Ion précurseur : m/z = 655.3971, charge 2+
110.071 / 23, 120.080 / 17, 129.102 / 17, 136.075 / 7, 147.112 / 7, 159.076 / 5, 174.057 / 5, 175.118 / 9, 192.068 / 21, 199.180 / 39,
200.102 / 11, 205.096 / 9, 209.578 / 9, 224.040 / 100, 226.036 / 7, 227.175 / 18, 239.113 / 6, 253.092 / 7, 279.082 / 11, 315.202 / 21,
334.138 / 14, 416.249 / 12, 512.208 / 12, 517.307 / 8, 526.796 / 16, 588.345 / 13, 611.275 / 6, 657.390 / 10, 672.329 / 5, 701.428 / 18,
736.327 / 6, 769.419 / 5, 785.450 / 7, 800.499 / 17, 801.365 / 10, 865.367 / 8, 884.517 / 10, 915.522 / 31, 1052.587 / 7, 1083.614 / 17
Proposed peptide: LIAQVQQLTPAK (near certain)
Molecular formula: C59H104N16O17; Precursor error: +2.4 ppm; Share of listed intensity explained: 27%; Observed mass: 1308.780 Da; Residues the ladder does not order: A3-Q4, Q7-L8, P10-A11
Ions assigned: {"129.102": "y_1-18", "147.112": "y_1", "199.180": "a_2", "227.175": "b_2", "315.202": "y_3", "416.249": "y_4", "657.390": "y_6", "785.450": "y_7", "884.517": "y_8", "1083.614": "y_10"}
Likely interfering peptide: SATHDVLAGLTAR (2+), giving b_2 159.076, y_1 175.118, b_5 512.208, y_5 517.307, y_6 588.345, b_6 611.275, y_7 701.428, y_8 800.499, y_9 915.522, y_10 1052.587

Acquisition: Digestion protease: trypsin. Data were collected on Q Exactive HF.